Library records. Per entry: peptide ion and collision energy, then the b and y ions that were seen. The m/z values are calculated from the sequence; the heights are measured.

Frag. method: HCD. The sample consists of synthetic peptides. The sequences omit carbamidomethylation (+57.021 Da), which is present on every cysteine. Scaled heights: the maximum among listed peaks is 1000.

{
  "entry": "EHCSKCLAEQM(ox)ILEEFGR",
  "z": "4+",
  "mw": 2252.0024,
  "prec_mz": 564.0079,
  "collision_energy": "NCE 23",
  "msms": [[232.140, 70, "y2"], [267.109, 30, "b2"], [319.151, 20, "y5^2"], [375.693, 100, "y6^2"], [379.209, 140, "y3"], [415.178, 110, "b10^3"], [458.194, 130, "b7^2"], [464.190, 530, "b11^3"], [493.713, 30, "b8^2"], [501.884, 60, "b12^3"], [505.752, 20, "y8^2"], [508.251, 300, "y4"], [539.579, 30, "b13^3"], [558.234, 50, "b9^2"], [622.263, 330, "b10^2"], [637.294, 1000, "y5"], [695.781, 870, "b11^2"], [750.378, 620, "y6"], [752.323, 590, "b12^2"], [808.865, 90, "b13^2"], [863.462, 100, "y7"], [873.386, 40, "b14^2"], [937.908, 20, "b15^2"]]
}

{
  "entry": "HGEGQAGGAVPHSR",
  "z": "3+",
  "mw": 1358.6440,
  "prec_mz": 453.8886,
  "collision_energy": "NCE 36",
  "msms": [[175.119, 90, "y1"], [195.088, 70, "b2"], [200.109, 70, "y3^2"], [248.635, 230, "y4^2"], [255.109, 40, "b5^2"], [262.151, 100, "y2"], [290.627, 120, "b6^2"], [319.138, 110, "b7^2"], [324.130, 40, "b3"], [347.649, 20, "b8^2"], [381.152, 50, "b4"], [399.210, 160, "y3"], [496.263, 1000, "y4"], [509.210, 280, "b5"], [580.247, 50, "b6"], [595.331, 90, "y5"], [637.269, 20, "b7"], [666.368, 30, "y6"], [694.290, 260, "b8"], [723.390, 70, "y7"], [765.327, 230, "b9"], [780.411, 100, "y8"], [851.448, 40, "y9"], [864.396, 10, "b10"]]
}

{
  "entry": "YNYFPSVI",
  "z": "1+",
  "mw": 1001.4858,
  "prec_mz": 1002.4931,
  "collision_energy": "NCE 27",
  "msms": [[231.170, 110, "y2"], [278.114, 620, "b2"], [318.202, 30, "y3"], [415.255, 1000, "y4"], [441.177, 670, "b3"], [562.324, 180, "y5"], [588.245, 90, "b4"], [685.298, 30, "b5"], [772.330, 10, "b6"], [871.398, 60, "b7"]]
}

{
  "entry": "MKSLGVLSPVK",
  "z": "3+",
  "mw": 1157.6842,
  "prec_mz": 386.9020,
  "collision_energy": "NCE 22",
  "msms": [[147.113, 120, "y1"], [172.121, 50, "y3^2"], [215.637, 110, "y4^2"], [246.181, 40, "y2"], [260.143, 40, "b2"], [272.179, 240, "y5^2"], [308.678, 60, "b6^2"], [321.713, 20, "y6^2"], [343.234, 550, "y3"], [347.175, 10, "b3"], [365.220, 50, "b7^2"], [408.736, 40, "b8^2"], [430.266, 1000, "y4"], [460.259, 30, "b4"], [506.797, 20, "b10^2"], [514.329, 300, "y10^2"], [517.280, 310, "b5"], [543.350, 840, "y5"], [616.349, 590, "b6"], [642.419, 40, "y6"], [699.440, 40, "y7"], [729.433, 60, "b7"], [899.556, 20, "y9"]]
}